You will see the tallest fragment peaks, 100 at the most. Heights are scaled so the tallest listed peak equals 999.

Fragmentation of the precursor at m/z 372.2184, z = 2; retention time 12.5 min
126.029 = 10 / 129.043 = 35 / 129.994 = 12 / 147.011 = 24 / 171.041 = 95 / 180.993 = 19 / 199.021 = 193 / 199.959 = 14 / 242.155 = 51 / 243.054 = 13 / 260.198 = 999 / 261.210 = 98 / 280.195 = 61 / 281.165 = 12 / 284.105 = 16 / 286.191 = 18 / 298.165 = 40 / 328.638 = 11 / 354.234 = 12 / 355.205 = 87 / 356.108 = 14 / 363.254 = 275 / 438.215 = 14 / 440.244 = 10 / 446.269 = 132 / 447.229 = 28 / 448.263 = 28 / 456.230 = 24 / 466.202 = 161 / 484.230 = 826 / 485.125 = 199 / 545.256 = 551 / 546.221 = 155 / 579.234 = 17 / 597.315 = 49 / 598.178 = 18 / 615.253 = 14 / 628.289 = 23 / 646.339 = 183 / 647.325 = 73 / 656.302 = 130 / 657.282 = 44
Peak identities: y2 at 260.198, b3 at 298.165, b4 at 355.205, y4 at 446.269, b5 at 484.230, b6 at 597.315
Matches:
  PTVGELK | 90%
PTMs: none
Molecular formula: C33H58N8O11
Calculated mass: 742.4225 Da
Bonds covered: 4 of 6
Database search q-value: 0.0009
Protein: Inter-alpha-trypsin inhibitor heavy chain H2 (ITIH2, P19823)
Taxon: Homo sapiens
Specificity: one end was not made by the enzyme
Residues whose order the peaks leave open: P1-V3

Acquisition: The sample derives from Homo sapiens. Protease for the digest: trypsin. MS/MS acquired on LTQ Orbitrap Velos.